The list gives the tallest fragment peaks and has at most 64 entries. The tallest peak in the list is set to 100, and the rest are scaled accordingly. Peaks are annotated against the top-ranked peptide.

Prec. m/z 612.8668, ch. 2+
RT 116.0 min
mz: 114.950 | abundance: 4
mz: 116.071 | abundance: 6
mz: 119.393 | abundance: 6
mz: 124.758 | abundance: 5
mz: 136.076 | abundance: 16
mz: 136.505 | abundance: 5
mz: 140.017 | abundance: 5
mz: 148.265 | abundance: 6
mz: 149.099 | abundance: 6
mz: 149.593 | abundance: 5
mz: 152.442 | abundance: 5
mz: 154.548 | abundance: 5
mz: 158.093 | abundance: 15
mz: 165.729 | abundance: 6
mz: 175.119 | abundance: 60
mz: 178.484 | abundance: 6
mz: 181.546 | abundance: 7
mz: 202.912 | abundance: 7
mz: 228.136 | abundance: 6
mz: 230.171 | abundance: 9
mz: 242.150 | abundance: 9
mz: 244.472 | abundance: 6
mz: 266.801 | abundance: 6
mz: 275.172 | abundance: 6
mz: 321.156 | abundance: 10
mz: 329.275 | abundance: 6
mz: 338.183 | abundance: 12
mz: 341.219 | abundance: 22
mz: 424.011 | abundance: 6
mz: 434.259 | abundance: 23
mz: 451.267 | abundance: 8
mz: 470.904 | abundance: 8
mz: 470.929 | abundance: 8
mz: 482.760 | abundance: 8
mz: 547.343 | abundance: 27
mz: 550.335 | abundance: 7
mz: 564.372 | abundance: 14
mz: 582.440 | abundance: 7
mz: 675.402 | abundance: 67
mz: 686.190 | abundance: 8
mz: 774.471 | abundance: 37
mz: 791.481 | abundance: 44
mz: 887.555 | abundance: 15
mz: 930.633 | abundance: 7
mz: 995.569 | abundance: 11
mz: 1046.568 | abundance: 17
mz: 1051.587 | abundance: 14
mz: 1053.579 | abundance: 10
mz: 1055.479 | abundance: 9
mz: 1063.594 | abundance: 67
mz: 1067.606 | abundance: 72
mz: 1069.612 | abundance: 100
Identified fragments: 175.119 y1 +R | 338.183 y2 +Y | 451.267 y3 +L | 550.335 y4 +V | 791.481 y6 +LQ | 434.259 b1 +(tmtpro)-E | 547.343 b2 +L | 675.402 b3 +Q | 774.471 b4 +V | 887.555 b5 +L | 158.093 y1-NH3 | 321.156 y2-NH3 | 341.219 internal LQV | 136.076 imm(Y)
Likeliest peptide: (tmtpro)-ELQVLYR
Estimated confidence: confident, 99%
Molecular formula: C50[13C]7H94N12[15N]2O15
Calculated monoisotopic mass: 1223.7199 Da
Mass error: -0.7 ppm
Matched intensity: 42%
Neutral mass: 1223.719 Da
Stretches of unproven order: none

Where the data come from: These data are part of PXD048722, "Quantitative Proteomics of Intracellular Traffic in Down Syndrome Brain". Source organism: Mus musculus. The sample: strain: Ts65Dn x B6C3F1 offspring; material: cerebral cortex synaptic fraction; extract: Triton-insoluble synaptic fraction. Protease for the digest: trypsin. Acquisition was done on Orbitrap Fusion.